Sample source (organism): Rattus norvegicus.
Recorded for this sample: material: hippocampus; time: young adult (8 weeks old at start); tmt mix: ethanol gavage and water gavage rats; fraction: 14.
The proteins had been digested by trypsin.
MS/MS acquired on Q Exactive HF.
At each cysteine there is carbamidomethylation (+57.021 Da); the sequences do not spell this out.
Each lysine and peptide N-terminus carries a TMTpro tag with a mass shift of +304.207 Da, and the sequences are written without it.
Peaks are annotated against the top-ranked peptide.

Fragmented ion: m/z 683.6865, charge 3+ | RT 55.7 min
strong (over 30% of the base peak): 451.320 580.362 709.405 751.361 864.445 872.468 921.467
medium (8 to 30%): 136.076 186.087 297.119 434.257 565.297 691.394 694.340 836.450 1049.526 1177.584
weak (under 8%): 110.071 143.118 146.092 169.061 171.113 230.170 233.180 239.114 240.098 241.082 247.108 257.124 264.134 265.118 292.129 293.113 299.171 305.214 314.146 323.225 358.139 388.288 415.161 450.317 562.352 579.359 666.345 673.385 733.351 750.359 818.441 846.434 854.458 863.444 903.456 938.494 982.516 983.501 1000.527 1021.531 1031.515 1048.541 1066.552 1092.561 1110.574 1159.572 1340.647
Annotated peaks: 751.361: b4, 864.445: b5, 709.405: y3, 580.362: y2, 451.320: y1, 872.468: y4, 921.467: b6, 694.340: b3, 836.450: a5, 1049.526: b7, 136.076: Imm-Y, 186.087: GQ internal, 1177.584: b8, 434.257: b1, 565.297: b2, 691.394: y3-H2O, 562.352: y2-H2O, 983.501: y5-NH3, 733.351: b4-H2O, 305.214: cleaved tag, 982.516: y5-H2O, 1000.527: y5, 1021.531: a7, 265.118: YE-CO internal, 293.113: YE internal, 666.345: a3, 846.434: b5-H2O, 264.134: QY-CO internal, 314.146: GQQ internal, 1031.515: b7-H2O, 1159.572: b8-H2O, 143.118: GL-CO internal, 257.124: QQ internal, 171.113: GL internal, 1340.647: b9, 854.458: y4-H2O, 292.129: QY internal, 903.456: b6-H2O, 299.171: LGQ internal, 1110.574: y6-H2O
Best candidate: EMEGLGQQYEEK - confident
Mods: only the fixed ones
Mass error: -0.2 ppm
Matched intensity: 87%
Bond coverage: 11 of 11
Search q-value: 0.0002
Protein match: Myosin-11 (Fragments) (Myh11, Q63862)
Observed mass: 2048.038 Da
Order not fixed by the main ion series: none